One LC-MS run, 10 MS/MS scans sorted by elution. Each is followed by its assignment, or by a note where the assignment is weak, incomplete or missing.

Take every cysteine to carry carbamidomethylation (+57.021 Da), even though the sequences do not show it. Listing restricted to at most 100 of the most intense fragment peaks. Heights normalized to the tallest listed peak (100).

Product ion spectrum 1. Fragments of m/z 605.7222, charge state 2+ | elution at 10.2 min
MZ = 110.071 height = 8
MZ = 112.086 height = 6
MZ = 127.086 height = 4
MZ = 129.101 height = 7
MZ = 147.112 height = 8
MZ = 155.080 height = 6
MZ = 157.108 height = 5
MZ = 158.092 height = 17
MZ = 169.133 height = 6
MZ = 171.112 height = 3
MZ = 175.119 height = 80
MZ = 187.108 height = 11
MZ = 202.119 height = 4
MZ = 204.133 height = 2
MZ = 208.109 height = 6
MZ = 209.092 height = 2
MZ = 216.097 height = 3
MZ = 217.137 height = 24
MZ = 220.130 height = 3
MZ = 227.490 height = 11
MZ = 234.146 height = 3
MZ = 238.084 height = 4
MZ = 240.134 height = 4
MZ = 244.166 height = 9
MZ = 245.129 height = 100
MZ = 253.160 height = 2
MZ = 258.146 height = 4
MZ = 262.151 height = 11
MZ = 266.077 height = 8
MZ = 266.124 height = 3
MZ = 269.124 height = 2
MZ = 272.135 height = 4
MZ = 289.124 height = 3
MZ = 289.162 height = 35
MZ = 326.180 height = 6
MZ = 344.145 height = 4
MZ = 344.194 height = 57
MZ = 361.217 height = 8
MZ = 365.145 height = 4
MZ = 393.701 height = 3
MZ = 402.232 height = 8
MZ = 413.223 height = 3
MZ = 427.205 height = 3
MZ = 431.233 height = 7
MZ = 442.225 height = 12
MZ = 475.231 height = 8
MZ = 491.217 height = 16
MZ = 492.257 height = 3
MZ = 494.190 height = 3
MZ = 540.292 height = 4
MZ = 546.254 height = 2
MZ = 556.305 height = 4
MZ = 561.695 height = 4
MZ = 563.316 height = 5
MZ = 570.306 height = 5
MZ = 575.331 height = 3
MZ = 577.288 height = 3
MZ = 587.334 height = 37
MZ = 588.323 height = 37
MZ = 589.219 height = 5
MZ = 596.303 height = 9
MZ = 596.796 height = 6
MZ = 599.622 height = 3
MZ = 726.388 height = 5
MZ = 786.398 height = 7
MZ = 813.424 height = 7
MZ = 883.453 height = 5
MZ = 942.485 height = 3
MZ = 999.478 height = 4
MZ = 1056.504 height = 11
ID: not identified
Precursor neutral mass: 1209.430 Da

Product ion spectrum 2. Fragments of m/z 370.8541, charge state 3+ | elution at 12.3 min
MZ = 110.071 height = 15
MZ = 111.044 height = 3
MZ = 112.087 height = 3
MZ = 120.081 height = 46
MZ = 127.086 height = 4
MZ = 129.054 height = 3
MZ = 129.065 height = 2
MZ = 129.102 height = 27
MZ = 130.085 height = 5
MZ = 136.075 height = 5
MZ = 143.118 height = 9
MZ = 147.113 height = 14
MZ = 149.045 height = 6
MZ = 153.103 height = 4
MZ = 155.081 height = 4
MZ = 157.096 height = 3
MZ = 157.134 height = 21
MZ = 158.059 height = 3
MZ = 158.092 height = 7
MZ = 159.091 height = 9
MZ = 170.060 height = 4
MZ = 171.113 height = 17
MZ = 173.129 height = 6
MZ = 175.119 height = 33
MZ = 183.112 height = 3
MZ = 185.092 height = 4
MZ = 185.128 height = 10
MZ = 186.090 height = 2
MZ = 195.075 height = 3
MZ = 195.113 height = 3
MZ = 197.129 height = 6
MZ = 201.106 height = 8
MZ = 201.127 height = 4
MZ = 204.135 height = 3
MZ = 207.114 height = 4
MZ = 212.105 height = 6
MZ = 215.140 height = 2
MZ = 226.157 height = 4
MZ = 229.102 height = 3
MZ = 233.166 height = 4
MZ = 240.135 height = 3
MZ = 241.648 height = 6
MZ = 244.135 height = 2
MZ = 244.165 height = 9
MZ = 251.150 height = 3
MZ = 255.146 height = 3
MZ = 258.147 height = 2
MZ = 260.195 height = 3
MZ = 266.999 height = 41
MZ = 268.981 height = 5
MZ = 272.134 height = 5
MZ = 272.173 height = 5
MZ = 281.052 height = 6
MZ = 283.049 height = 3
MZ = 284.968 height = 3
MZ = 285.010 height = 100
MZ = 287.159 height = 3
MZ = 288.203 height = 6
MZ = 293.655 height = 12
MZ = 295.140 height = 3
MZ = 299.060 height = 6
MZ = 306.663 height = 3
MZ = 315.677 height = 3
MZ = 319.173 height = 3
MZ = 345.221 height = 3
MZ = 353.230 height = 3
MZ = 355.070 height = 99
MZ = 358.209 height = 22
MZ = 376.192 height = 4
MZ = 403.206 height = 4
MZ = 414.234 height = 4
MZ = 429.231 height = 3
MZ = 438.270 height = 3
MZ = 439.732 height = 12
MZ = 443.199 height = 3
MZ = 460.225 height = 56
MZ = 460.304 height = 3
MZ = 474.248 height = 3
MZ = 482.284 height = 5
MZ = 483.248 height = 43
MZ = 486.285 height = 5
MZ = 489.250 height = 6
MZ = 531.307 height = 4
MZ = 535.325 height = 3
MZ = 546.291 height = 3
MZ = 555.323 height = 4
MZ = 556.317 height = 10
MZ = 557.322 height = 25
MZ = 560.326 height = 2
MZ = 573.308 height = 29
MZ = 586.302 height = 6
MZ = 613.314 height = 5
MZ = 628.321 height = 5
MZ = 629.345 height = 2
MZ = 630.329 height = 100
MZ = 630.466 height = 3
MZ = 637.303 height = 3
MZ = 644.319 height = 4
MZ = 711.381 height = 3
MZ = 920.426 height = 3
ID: unknown
Precursor neutral mass: 1109.540 Da

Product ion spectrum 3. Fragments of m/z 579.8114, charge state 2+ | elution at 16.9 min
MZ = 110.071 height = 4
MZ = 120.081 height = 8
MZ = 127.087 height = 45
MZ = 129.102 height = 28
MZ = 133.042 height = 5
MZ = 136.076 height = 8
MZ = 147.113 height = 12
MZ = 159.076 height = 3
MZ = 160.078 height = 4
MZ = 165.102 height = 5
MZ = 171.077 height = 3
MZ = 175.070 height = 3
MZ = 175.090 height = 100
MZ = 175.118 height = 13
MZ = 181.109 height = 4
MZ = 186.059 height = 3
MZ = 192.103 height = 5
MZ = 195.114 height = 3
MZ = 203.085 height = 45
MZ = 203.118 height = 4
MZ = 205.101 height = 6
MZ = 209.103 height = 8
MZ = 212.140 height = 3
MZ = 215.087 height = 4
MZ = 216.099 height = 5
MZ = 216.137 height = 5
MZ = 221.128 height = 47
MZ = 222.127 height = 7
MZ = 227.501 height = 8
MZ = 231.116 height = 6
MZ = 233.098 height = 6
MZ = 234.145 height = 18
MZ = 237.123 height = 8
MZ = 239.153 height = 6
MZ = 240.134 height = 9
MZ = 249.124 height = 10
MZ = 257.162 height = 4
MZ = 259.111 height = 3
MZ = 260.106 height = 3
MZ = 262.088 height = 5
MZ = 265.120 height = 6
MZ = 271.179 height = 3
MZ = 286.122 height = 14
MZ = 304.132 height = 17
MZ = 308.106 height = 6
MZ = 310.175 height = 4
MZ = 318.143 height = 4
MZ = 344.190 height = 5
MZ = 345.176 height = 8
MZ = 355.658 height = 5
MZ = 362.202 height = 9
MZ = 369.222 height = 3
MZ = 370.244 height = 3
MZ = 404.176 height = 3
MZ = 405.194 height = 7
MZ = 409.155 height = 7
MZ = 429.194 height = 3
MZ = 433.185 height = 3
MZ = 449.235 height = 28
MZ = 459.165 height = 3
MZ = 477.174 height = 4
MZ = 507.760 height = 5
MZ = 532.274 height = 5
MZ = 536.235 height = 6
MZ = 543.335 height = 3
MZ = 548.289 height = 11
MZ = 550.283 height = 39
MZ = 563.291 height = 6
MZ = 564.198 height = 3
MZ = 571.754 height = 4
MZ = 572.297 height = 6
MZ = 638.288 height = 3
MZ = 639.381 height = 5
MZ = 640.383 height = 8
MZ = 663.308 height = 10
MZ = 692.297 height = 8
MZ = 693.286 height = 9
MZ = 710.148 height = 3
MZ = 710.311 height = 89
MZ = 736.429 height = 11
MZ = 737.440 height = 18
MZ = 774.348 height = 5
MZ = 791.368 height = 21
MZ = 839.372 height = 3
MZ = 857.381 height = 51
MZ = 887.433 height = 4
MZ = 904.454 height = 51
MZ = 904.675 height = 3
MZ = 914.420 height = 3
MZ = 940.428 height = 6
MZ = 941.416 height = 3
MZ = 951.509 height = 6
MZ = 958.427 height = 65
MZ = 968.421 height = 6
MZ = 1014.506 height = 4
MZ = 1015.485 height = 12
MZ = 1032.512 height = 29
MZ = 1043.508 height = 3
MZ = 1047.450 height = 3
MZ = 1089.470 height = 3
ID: not identified
Precursor neutral mass: 1157.608 Da
Part of the spectrum fits: AMTFCTSQSK [z=2] - 147.113 y1; 203.085 b2; 234.145 y2; 304.132 b3; 362.202 y3; 449.235 y4; 550.283 y5; 710.311 y6; 857.381 y7; 958.427 y8; 1089.470 y9

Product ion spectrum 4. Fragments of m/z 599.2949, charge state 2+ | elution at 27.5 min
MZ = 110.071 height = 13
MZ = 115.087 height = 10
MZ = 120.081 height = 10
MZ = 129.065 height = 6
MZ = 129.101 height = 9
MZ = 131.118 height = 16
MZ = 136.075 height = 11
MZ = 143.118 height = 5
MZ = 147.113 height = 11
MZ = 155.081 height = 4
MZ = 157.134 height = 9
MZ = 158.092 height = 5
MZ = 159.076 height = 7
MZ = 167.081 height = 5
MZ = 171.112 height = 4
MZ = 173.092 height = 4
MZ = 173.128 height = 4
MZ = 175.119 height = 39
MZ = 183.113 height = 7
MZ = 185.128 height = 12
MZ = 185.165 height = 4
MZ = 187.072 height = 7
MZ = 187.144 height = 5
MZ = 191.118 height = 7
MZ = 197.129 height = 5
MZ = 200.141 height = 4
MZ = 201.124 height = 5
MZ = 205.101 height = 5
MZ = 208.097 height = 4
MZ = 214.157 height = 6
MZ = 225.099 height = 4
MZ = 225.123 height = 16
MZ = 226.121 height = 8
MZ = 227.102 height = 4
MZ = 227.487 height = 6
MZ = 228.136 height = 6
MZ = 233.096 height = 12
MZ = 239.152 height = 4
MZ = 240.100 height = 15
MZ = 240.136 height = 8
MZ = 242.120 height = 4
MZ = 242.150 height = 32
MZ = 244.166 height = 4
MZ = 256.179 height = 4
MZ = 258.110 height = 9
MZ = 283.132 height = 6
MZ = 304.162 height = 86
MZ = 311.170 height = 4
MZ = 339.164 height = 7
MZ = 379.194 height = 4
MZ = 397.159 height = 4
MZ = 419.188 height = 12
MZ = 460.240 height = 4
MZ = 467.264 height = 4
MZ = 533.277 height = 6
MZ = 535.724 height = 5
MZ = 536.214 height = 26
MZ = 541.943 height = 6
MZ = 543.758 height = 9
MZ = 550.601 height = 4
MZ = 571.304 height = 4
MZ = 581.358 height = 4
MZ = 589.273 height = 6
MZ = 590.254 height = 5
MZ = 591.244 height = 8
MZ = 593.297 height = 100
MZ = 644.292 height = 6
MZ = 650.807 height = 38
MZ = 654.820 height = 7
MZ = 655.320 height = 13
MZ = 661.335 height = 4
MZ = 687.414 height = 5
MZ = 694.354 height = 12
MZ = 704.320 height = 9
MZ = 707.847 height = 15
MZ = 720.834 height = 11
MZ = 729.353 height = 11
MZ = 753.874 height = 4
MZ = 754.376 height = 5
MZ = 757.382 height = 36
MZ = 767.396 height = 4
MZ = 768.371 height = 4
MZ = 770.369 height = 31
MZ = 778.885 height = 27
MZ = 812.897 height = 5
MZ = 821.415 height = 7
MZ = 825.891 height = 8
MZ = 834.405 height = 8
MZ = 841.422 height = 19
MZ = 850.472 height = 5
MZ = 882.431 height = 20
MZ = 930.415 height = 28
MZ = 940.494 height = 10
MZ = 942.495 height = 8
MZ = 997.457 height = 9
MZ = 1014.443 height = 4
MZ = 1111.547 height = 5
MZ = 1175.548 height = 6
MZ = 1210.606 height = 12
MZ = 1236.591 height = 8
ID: EQVFTPYTGR - 0.65; alternatively another sequence or form - 0.35
Precursor neutral mass: 1196.575 Da
Fragment matches: 120.081 immonium F; 136.075 immonium Y; 158.092 y1-NH3; 175.119 y1; 240.100 b2-H2O; 258.110 b2; 339.164 b3-H2O; 593.297 y5; 694.354 y6; 841.422 y7; 940.494 y8

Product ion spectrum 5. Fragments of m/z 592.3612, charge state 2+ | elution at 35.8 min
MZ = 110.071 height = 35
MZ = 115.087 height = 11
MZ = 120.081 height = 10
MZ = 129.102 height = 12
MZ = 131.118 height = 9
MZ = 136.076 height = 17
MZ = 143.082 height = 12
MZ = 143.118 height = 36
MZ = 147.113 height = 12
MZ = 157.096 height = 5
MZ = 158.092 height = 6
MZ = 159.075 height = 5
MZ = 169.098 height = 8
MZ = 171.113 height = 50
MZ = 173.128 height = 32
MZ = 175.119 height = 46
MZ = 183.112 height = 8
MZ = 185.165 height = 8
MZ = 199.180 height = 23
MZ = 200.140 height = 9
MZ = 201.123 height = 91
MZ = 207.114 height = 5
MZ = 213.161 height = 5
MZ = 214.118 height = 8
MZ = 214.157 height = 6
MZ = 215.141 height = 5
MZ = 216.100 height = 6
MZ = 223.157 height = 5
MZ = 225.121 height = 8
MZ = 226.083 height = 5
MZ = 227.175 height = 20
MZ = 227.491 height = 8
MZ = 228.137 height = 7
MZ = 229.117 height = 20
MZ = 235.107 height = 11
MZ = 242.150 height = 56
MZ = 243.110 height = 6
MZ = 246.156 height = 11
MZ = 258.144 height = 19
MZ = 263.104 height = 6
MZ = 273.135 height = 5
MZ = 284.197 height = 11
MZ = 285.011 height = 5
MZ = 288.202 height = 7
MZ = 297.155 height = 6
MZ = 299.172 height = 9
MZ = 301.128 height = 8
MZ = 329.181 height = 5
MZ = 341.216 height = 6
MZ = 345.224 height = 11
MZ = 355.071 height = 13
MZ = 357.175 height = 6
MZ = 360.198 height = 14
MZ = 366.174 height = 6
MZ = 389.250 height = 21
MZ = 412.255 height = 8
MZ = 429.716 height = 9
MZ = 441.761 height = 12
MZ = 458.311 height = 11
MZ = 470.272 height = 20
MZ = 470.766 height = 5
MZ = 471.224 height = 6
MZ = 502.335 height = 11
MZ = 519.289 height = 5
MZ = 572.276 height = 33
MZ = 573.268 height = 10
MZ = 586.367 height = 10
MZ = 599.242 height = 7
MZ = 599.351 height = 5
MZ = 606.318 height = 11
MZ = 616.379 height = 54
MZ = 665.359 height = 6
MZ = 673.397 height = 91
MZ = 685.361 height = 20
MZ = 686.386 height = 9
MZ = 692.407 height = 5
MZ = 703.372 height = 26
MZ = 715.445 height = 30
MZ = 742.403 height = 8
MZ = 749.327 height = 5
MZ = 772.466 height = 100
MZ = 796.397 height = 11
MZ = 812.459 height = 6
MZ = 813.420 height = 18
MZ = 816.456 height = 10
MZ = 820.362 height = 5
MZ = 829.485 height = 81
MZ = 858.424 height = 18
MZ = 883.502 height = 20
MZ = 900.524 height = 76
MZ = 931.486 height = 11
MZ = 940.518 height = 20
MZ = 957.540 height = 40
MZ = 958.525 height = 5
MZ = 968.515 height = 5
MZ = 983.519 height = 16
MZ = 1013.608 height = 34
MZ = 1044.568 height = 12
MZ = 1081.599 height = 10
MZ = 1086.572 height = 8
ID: AVIQVSQIVAR - 0.99
Theoretical neutral mass: 1182.7085 Da | Precursor neutral mass: 1182.708 Da
Fragment matches: 143.118 a2; 158.092 y1-NH3; 171.113 b2; 175.119 y1; 246.156 y2; 284.197 b3; 329.181 internal SQI; 341.216 internal VIQ; 345.224 y3; 412.255 b4; 441.761 y8-H2O 2+; 458.311 y4; 586.367 y5; 673.397 y6; 772.466 y7; 883.502 y8-NH3; 900.524 y8; 1013.608 y9
Probably co-isolated: DLQNVNITLR [z=2] - 229.117 b2; 288.202 y2; 357.175 b3; 389.250 y3; 502.335 y4; 616.379 y5; 715.445 y6; 829.485 y7; 957.540 y8

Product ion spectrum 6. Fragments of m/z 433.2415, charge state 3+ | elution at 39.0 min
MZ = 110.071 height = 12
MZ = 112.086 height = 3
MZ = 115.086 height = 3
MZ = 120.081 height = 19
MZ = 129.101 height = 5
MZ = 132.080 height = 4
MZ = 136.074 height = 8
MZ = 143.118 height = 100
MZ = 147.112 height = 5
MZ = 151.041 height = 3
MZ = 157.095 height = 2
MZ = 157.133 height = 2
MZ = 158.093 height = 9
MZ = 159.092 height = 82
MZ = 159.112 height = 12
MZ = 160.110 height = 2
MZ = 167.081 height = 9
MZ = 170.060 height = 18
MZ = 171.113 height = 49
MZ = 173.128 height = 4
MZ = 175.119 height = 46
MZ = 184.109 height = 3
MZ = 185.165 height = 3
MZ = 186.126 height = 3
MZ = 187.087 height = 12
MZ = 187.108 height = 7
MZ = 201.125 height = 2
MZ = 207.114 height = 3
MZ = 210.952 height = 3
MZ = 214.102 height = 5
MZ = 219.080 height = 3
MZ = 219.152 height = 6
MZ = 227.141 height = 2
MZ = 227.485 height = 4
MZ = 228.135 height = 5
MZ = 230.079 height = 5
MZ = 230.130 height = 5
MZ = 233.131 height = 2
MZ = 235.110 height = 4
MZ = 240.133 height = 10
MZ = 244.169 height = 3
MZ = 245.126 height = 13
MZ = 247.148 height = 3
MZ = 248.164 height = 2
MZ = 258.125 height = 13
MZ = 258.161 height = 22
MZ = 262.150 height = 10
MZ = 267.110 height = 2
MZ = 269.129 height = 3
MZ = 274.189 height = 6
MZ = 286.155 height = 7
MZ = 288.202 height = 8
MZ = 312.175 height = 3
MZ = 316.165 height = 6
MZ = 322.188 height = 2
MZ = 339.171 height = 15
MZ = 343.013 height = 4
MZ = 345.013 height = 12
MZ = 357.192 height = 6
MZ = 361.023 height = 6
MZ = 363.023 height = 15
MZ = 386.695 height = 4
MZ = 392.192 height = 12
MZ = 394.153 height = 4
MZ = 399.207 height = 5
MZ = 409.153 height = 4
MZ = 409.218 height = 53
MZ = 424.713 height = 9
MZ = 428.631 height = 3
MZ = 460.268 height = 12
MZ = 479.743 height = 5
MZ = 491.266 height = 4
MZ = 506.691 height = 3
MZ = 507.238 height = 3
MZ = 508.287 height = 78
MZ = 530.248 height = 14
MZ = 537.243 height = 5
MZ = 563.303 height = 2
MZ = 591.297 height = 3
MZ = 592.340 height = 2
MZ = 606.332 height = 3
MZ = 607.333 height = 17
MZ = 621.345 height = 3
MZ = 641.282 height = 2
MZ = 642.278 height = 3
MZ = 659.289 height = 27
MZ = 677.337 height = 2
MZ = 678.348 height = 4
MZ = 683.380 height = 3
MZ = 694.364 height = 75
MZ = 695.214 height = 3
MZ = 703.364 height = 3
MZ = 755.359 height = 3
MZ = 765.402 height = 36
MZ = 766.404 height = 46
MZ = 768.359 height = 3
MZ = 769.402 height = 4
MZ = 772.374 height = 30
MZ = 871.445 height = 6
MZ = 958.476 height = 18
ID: not identified
Precursor neutral mass: 1296.703 Da
Part of the spectrum fits: VAWVFSR [z=2] - 171.113 b2; 175.119 y1; 262.150 y2; 357.192 b3; 409.218 y3; 508.287 y4; 694.364 y5; 765.402 y6

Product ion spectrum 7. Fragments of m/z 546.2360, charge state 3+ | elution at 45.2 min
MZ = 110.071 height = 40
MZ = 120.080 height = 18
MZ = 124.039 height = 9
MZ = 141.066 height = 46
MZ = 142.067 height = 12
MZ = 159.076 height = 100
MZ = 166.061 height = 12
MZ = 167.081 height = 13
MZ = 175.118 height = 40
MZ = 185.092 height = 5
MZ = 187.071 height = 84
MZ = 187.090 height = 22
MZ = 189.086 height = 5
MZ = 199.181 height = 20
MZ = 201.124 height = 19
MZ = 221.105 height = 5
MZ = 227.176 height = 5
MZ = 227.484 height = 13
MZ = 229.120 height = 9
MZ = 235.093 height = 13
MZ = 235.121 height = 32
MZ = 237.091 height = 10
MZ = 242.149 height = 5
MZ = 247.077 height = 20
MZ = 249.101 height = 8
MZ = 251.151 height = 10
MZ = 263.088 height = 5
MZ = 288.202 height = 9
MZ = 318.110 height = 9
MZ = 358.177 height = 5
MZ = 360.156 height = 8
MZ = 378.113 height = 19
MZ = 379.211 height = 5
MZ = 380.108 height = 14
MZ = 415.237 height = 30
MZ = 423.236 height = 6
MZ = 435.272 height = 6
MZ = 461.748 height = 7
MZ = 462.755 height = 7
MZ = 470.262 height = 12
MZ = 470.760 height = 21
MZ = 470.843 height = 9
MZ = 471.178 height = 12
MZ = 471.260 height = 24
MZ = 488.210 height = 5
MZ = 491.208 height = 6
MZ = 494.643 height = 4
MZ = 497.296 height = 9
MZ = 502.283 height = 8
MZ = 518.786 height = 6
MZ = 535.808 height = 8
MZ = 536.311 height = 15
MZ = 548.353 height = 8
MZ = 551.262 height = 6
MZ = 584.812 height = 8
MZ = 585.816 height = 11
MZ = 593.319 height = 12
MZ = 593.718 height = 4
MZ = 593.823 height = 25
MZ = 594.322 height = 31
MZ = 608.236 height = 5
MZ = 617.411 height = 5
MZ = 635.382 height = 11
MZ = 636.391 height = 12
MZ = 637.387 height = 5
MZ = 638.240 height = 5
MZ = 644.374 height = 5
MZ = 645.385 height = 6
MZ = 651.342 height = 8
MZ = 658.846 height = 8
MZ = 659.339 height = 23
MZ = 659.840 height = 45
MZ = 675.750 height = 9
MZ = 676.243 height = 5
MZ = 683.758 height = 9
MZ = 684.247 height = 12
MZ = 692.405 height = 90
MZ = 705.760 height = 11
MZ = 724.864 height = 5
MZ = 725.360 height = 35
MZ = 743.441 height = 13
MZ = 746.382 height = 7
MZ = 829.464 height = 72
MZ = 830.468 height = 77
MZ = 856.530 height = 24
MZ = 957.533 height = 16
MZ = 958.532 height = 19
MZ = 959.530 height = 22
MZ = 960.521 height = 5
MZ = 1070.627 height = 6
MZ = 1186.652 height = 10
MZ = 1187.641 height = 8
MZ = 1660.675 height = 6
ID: no reliable match
Precursor neutral mass: 1635.686 Da

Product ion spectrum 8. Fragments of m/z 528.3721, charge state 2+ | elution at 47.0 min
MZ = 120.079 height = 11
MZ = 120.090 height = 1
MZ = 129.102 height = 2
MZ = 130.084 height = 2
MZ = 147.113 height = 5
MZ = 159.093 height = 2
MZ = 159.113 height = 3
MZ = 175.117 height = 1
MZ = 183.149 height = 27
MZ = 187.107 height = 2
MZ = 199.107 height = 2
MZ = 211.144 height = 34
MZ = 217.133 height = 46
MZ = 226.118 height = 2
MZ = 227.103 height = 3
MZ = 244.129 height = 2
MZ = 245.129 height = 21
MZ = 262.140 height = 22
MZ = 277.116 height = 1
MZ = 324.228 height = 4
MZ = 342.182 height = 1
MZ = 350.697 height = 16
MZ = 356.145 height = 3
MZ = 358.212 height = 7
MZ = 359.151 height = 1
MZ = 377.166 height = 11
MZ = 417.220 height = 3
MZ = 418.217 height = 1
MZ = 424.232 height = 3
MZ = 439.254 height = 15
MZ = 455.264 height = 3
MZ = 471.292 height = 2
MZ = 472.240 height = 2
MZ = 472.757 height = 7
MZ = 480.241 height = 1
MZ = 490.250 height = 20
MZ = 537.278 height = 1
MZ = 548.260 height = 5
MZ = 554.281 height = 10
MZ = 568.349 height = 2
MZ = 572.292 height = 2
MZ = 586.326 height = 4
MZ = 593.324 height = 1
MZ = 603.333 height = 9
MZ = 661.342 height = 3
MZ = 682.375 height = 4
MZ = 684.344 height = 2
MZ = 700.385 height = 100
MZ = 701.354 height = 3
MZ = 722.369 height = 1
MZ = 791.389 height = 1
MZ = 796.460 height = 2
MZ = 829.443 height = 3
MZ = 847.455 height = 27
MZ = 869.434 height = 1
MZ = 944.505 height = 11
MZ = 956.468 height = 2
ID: no confident match
Precursor neutral mass: 1054.730 Da
Part of the spectrum fits: LPFPIIDDK [z=2] - 147.113 y1; 211.144 b2; 262.140 y2; 358.212 b3; 377.166 y3; 455.264 b4; 490.250 y4; 568.349 b5; 603.333 y5; 700.385 y6; 796.460 b7; 847.455 y7; 944.505 y8

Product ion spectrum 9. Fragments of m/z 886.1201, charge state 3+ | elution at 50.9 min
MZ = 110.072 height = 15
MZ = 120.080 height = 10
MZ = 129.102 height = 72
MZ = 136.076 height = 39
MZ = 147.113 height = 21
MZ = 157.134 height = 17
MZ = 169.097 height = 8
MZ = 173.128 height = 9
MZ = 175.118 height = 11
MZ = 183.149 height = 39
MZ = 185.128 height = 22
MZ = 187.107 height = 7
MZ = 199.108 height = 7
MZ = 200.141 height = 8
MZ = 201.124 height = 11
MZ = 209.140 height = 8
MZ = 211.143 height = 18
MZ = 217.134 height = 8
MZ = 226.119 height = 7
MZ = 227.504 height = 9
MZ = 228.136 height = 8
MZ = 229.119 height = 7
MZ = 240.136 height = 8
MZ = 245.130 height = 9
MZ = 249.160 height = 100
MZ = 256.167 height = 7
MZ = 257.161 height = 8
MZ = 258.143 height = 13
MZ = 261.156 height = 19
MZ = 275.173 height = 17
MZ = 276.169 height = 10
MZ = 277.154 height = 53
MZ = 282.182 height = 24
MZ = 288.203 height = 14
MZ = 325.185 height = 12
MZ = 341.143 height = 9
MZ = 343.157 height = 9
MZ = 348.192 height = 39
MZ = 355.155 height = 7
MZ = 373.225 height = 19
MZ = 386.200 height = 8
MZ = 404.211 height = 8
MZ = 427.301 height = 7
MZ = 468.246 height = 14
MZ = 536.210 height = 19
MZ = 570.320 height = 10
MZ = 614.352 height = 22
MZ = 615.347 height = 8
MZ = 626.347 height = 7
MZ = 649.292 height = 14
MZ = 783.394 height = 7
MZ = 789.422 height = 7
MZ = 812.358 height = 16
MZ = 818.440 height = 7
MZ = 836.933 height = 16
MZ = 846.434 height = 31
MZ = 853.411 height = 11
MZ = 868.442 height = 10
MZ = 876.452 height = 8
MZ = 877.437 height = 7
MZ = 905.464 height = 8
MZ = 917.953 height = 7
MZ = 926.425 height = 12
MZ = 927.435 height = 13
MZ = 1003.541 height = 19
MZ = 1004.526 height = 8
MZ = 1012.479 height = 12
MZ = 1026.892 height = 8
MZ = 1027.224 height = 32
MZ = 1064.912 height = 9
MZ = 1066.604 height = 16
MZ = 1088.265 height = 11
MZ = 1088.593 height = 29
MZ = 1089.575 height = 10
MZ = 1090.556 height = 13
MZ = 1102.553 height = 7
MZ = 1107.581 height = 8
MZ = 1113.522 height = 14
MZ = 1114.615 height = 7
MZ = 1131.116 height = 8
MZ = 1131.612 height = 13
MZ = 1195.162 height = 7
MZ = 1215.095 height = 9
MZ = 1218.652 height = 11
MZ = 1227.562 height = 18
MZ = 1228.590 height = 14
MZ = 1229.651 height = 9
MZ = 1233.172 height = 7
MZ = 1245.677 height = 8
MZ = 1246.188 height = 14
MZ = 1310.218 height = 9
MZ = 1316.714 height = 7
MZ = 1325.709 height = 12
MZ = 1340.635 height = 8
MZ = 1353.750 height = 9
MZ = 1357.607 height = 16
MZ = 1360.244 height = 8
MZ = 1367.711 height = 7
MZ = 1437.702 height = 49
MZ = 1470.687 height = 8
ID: unknown
Precursor neutral mass: 2655.338 Da

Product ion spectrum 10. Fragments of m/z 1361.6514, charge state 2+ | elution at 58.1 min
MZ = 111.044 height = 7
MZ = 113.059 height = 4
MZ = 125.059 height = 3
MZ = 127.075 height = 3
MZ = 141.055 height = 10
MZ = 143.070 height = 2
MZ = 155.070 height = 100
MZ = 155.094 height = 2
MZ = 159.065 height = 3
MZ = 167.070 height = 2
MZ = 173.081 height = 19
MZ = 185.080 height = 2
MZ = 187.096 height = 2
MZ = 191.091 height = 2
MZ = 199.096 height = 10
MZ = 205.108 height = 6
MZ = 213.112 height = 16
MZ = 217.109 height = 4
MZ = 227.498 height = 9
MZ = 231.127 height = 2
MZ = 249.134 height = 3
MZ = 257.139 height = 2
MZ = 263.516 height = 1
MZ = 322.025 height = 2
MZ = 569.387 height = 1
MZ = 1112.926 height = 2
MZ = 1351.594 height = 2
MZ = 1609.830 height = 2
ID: unidentified
Precursor neutral mass: 2721.288 Da

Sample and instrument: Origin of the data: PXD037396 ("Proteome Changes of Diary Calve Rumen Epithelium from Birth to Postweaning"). The sample was obtained from Bos taurus. Sample conditions: strain: Holstein; material: rumen epithelium. The proteins were cleaved with trypsin. Instrument used: Q Exactive HF. Fragmentation used: HCD.